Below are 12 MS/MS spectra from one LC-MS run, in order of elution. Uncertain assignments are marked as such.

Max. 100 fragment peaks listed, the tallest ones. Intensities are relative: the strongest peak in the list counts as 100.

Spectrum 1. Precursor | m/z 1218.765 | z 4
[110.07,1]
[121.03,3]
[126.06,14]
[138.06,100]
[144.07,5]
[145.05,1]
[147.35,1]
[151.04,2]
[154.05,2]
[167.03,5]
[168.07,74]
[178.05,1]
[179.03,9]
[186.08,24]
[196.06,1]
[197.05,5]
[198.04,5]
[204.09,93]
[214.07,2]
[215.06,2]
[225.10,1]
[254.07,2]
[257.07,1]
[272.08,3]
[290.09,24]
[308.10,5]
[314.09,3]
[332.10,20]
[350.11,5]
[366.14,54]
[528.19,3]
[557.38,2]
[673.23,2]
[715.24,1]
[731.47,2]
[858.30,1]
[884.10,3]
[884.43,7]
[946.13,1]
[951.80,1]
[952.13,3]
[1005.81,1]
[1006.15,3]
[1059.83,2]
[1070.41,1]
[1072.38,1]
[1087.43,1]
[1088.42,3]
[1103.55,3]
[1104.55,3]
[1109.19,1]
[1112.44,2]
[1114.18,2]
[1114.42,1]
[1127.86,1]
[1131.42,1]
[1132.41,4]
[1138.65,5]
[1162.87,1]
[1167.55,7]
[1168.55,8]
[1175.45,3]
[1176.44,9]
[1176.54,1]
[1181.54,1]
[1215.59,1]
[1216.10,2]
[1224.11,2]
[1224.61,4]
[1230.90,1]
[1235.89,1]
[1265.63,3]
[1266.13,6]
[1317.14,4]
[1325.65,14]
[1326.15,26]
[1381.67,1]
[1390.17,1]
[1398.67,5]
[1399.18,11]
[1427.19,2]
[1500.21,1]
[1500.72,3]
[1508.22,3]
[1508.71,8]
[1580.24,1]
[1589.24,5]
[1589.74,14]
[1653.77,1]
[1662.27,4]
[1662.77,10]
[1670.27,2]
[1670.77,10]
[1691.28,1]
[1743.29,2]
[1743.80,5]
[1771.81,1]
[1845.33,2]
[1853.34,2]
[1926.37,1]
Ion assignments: none
Candidates, best first: no peptide assigned

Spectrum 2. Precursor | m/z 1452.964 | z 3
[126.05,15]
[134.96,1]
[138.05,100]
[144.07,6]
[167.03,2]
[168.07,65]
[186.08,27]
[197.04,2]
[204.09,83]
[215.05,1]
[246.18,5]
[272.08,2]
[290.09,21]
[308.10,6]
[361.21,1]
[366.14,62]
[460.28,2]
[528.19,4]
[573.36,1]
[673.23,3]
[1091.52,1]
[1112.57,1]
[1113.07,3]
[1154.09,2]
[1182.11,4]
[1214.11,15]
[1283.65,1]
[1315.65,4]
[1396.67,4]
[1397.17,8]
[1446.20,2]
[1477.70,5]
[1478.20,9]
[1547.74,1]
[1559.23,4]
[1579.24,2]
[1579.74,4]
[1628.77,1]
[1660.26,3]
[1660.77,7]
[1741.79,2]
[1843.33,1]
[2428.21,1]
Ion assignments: 138.05: HexNAc fragment oxonium; 204.09: HexNAc oxonium; 168.07: HexNAc-2H2O oxonium; 366.14: HexHexNAc oxonium; 186.08: HexNAc-H2O oxonium; 290.09: NeuGc-H2O oxonium; 1214.11: Y1 2+; 1478.20: Y4 2+ M+1; 1397.17: Y3 2+ M+1; 308.10: NeuGc oxonium; 144.07: HexNAc fragment oxonium; 1477.70: Y4 2+; 246.18: y2; 1315.65: Y2 2+; 528.19: Hex2HexNAc oxonium; 1396.67: Y3 2+; 1113.07: Y0 2+ M+1; 460.28: y4; 361.21: y3; 1112.57: Y0 2+; 573.36: y5
Candidates, best first:
- IN[+2132.7513]VSYTGERPSSNM[+15.9949]VIVDVK | 90%
Theoretical neutral mass: 4355.8718 Da; Protein: Pregnancy zone protein (Pzp, Q61838)

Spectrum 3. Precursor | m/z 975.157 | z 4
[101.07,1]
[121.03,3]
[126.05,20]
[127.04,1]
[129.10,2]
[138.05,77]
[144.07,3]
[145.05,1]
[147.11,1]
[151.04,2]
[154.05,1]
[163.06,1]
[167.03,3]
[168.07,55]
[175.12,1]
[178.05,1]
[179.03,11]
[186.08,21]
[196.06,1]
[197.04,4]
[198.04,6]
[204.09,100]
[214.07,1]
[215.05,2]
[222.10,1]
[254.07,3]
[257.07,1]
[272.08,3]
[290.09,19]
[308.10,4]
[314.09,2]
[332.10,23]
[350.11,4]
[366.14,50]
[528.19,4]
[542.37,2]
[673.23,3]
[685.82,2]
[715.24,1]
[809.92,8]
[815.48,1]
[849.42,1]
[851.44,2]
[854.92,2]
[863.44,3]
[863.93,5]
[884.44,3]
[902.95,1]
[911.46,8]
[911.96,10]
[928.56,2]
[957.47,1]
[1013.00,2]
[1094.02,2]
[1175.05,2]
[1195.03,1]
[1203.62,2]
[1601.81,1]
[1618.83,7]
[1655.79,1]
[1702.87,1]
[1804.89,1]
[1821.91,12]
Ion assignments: none
Candidates, best first: not identified

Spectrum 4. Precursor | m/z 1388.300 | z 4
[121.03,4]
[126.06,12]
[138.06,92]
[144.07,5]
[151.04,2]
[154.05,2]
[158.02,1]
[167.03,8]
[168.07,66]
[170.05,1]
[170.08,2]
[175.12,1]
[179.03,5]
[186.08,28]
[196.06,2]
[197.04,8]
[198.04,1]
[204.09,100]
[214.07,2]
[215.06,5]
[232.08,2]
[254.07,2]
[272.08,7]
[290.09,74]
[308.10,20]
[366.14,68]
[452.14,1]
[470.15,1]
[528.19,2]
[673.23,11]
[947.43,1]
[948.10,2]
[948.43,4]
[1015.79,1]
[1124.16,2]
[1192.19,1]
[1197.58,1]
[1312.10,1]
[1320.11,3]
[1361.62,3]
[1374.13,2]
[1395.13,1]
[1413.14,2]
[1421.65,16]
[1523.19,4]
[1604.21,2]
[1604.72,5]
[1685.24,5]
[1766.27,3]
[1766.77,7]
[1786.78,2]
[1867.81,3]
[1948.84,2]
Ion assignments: none
Candidates, best first: no reliable match

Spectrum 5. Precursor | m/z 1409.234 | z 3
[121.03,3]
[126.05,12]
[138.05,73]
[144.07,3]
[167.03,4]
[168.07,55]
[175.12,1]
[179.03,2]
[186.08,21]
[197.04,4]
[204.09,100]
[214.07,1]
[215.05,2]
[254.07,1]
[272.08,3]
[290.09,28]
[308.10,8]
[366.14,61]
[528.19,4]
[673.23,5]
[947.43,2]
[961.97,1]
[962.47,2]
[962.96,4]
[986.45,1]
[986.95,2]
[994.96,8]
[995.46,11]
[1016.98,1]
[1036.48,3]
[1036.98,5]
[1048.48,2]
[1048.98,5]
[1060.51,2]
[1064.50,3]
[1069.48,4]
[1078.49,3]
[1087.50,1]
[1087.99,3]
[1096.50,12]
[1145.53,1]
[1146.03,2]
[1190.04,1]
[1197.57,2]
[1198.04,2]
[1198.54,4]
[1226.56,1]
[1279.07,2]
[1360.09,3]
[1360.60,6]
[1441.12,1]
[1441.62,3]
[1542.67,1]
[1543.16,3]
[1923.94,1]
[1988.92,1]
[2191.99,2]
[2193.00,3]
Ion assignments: 204.09: HexNAc oxonium; 138.05: HexNAc fragment oxonium; 366.14: HexHexNAc oxonium; 168.07: HexNAc-2H2O oxonium; 290.09: NeuGc-H2O oxonium; 186.08: HexNAc-H2O oxonium; 1096.50: Y1 2+; 995.46: Y0 2+ M+1; 994.96: Y0 2+; 308.10: NeuGc oxonium; 1360.60: Y4 2+ M+1; 1198.54: Y2 2+ M+1; 528.19: Hex2HexNAc oxonium; 144.07: HexNAc fragment oxonium; 1360.09: Y4 2+; 2193.00: Y1 M+1; 1441.62: Y5 2+ M+1; 1279.07: Y3 2+; 1197.57: y9; 1198.04: Y2 2+; 2191.99: Y1; 1060.51: y8; 947.43: y7; 175.12: y1; 1988.92: Y0; 1441.12: Y5 2+
Candidates, best first:
- N[+2236.7623]NSESFLHLYM[+15.9949]YEVAR | 90%
Theoretical neutral mass: 4224.6721 Da; Protein: Afamin (Afm, O89020)

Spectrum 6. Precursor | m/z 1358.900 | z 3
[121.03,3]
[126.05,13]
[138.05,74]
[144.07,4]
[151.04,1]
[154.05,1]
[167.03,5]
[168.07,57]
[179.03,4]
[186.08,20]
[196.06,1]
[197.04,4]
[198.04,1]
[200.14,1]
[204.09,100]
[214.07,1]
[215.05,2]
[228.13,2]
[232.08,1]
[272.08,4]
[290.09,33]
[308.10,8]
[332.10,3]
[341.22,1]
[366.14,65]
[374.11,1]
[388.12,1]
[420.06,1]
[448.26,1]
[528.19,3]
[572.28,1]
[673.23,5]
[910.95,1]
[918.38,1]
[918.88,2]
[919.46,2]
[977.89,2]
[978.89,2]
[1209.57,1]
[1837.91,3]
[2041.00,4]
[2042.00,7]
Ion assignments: 204.09: HexNAc oxonium; 138.05: HexNAc fragment oxonium; 366.14: HexHexNAc oxonium; 168.07: HexNAc-2H2O oxonium; 290.09: NeuGc-H2O oxonium; 186.08: HexNAc-H2O oxonium; 308.10: NeuGc oxonium; 2042.00: Y1 M+1; 2041.00: Y1; 144.07: HexNAc fragment oxonium; 528.19: Hex2HexNAc oxonium; 1837.91: Y0; 919.46: b8; 228.13: b2; 448.26: y4; 200.14: a2; 341.22: b3
Candidates, best first:
- NLINDYVSN[+2236.7623]QTQGMIK | 90%
Theoretical neutral mass: 4073.6663 Da; Protein: Serine protease inhibitor A3K (Serpina3k, P07759)

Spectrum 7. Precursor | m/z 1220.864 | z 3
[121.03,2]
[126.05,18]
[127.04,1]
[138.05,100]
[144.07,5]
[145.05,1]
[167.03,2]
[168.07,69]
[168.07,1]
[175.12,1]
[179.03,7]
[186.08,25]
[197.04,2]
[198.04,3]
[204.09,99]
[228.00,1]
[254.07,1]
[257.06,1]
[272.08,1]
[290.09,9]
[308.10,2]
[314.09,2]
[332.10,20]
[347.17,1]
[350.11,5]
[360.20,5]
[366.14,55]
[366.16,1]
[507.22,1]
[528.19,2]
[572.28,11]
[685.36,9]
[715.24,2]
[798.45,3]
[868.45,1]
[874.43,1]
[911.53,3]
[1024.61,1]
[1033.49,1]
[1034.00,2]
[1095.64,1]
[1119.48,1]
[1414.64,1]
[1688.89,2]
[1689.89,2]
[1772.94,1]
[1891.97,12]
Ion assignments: 138.05: HexNAc fragment oxonium; 204.09: HexNAc oxonium; 168.07: HexNAc-2H2O oxonium; 366.14: HexHexNAc oxonium; 186.08: HexNAc-H2O oxonium; 1891.97: Y1; 572.28: y5; 290.09: NeuGc-H2O oxonium; 685.36: y6; 144.07: HexNAc fragment oxonium; 360.20: y3; 911.53: y8; 798.45: y7; 1689.89: Y0 M+1; 528.19: Hex2HexNAc oxonium; 308.10: NeuGc oxonium; 1688.89: Y0; 1024.61: y9; 175.12: y1; 1095.64: y10; 507.22: b5; 874.43: b9-NH3
Candidates, best first:
- YTGN[+1970.6985]ASALLILPDQGR at M+1 | 90%
Theoretical neutral mass: 3658.5878 Da; Protein: Serine protease inhibitor A3K (Serpina3k, P07759)

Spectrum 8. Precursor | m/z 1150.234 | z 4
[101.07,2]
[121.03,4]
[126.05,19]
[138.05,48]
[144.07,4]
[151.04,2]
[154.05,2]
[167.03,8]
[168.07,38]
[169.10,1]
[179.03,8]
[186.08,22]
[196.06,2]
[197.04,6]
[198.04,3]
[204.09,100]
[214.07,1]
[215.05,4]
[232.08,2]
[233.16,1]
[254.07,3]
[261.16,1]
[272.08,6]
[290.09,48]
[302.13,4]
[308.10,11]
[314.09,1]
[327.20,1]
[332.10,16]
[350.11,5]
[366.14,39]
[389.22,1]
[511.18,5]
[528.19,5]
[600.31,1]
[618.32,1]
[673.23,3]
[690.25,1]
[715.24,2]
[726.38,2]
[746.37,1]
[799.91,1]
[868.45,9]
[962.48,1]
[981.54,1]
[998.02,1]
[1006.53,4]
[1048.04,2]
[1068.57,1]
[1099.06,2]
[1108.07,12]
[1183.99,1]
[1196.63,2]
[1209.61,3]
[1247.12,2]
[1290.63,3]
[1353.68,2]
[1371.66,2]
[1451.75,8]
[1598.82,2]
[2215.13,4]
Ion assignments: 204.09: HexNAc oxonium; 138.05: HexNAc fragment oxonium; 290.09: NeuGc-H2O oxonium; 366.14: HexHexNAc oxonium; 168.07: HexNAc-2H2O oxonium; 186.08: HexNAc-H2O oxonium; 1108.07: Y1 2+; 308.10: NeuGc oxonium; 868.45: y8; 1451.75: y14; 528.19: Hex2HexNAc oxonium; 2215.13: Y1; 1006.53: Y0 2+; 144.07: HexNAc fragment oxonium; 1209.61: Y2 2+; 1290.63: Y3 2+; 726.38: y14 2+; 1371.66: Y4 2+; 101.07: imm Q; 1196.63: y11; 1598.82: y15; 327.20: b3; 169.10: internal-PA; 799.91: y15 2+; 1068.57: y10; 981.54: y9; 600.31: y17 3+
Candidates, best first:
- VNLSFPSAQSLPASDTHLK carrying about 2586 Da of N-glycan of unsettled composition | 90%

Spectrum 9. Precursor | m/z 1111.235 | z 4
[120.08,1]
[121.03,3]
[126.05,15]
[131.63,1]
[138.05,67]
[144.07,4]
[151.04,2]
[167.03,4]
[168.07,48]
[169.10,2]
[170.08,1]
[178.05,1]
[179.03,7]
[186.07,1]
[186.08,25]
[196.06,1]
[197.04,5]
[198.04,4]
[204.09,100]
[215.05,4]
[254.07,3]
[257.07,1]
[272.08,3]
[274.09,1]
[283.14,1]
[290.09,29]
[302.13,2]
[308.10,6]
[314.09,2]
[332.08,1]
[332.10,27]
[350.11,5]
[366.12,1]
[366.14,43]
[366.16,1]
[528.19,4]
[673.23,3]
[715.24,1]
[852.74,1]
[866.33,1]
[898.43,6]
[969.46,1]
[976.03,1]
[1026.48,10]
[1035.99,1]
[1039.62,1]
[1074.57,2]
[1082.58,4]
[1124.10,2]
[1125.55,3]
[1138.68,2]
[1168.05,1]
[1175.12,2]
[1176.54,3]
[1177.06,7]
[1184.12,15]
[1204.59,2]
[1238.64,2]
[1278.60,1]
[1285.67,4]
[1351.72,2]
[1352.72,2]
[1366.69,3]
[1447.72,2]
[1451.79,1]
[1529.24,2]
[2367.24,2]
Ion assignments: 204.09: HexNAc oxonium; 138.05: HexNAc fragment oxonium; 168.07: HexNAc-2H2O oxonium; 366.14: HexHexNAc oxonium; 290.09: NeuGc-H2O oxonium; 186.08: HexNAc-H2O oxonium; 1184.12: Y1 2+; 1026.48: y10; 308.10: NeuGc oxonium; 898.43: y8; 144.07: HexNAc fragment oxonium; 528.19: Hex2HexNAc oxonium; 1082.58: Y0 2+; 1285.67: Y2 2+; 1366.69: Y3 2+; 1125.55: y11; 2367.24: Y1; 1238.64: y12; 1352.72: y13 M+1; 1447.72: Y4 2+; 1138.68: b11; 1351.72: y13; 302.13: internal-DVS; 169.10: internal-AP; 969.46: y9; 1039.62: b10; 976.03: y19 2+
Candidates, best first:
- VN[+2277.7888]GTLTQVLLVGAPTHDDVSK | 90%
Theoretical neutral mass: 4440.9424 Da; Protein: Phosphatidylinositol-glycan-specific phospholipase D (Gpld1, O70362)

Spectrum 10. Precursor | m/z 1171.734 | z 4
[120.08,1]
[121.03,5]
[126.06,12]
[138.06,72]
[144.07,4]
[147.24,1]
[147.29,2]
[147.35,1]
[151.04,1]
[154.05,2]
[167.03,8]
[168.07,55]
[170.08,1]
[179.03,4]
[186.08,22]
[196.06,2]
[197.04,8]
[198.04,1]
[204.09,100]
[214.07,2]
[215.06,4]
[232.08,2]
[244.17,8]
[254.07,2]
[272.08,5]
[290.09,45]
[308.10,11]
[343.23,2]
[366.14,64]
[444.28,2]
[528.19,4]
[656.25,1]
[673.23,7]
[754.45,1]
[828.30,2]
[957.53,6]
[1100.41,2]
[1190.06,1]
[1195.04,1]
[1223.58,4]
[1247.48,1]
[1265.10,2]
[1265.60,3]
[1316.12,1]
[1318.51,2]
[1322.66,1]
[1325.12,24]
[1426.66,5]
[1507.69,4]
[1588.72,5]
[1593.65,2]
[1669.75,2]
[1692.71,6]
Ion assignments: 204.09: HexNAc oxonium; 138.06: HexNAc fragment oxonium; 366.14: HexHexNAc oxonium; 168.07: HexNAc-2H2O oxonium; 290.09: NeuGc-H2O oxonium; 1325.12: Y1 2+; 186.08: HexNAc-H2O oxonium; 308.10: NeuGc oxonium; 244.17: y2; 1692.71: b17; 1426.66: Y2 2+; 1588.72: Y4 2+; 1507.69: Y3 2+; 528.19: Hex2HexNAc oxonium; 1223.58: Y0 2+; 144.07: HexNAc fragment oxonium; 1318.51: b14; 444.28: y4; 1593.65: b16; 1669.75: Y5 2+; 828.30: b8; 1100.41: b12; 343.23: y3; 656.25: b6; 1247.48: b13; 120.08: imm F; 754.45: y7
Candidates, best first:
- GVDSC[+57.0215]HGDSGGAFAFQVPN[+2236.7623]VTVPK at M+1 | 90%
Theoretical neutral mass: 4681.9006 Da; Protein: Complement C1s-1 subcomponent (C1s1, Q8CG14)

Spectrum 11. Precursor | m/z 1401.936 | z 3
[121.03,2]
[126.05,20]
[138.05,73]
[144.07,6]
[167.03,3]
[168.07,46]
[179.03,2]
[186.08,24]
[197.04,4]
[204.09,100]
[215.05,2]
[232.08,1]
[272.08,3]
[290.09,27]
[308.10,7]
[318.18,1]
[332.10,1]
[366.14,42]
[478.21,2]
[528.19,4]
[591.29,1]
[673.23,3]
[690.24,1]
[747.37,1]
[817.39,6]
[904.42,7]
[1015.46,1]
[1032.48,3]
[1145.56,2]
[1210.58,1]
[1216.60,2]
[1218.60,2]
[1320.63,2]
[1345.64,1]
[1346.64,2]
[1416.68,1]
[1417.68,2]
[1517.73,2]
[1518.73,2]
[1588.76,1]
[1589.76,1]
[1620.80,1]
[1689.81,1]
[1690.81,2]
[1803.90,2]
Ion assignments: none
Candidates, best first: no reliable match

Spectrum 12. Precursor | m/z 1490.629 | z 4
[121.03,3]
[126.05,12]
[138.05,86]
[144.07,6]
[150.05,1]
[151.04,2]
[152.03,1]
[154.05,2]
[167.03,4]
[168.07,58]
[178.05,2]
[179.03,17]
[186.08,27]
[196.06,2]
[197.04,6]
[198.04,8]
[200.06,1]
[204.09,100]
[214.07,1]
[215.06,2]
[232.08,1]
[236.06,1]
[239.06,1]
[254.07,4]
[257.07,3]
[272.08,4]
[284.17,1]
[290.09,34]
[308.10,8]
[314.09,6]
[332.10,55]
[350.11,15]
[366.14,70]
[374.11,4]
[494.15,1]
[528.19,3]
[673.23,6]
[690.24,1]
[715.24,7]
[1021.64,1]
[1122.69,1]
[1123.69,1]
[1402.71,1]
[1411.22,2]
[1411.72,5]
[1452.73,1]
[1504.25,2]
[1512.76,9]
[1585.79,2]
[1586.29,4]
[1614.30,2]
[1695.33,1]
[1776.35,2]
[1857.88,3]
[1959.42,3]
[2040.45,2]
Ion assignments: none
Candidates, best first: unknown

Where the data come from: Species: Mus musculus. Conditions of this sample: material: blood plasma. The enzyme used for digestion was trypsin. These are HCD spectra.